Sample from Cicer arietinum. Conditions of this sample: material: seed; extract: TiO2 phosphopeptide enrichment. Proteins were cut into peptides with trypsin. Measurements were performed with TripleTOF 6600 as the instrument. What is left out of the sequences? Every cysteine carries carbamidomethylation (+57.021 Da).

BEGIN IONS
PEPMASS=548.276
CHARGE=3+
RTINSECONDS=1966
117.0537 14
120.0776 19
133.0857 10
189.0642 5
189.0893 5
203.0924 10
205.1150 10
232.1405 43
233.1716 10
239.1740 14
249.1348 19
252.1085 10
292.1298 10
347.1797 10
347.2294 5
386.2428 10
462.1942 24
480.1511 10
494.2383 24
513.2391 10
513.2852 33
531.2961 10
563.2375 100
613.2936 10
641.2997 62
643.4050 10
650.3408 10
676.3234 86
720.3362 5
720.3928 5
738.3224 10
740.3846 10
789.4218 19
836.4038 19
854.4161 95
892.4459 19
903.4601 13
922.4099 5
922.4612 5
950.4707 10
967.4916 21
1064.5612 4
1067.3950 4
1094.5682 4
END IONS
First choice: HNLEFVNILTDDGR
Confidence in the match: 0.99
Backbone bonds with an ion: 9 of 13 | From protein: Valine--tRNA ligase, mitochondrial (LOC101512189, A0A3Q7X5N2) | Precursor neutral mass: 1641.806 Da | Residues the ladder does not order: H1-N2, L3-E4, G13-R14
Fragment matches: 232.1405 y2; 462.1942 y4; 563.2375 y5; 676.3234 y6; 789.4218 y7; 903.4601 y8; 252.1085 b2; 494.2383 b4; 641.2997 b5; 740.3846 b6; 854.4161 b7; 967.4916 b8; 347.1797 b3-H2O; 836.4038 b7-H2O; 950.4707 b8-NH3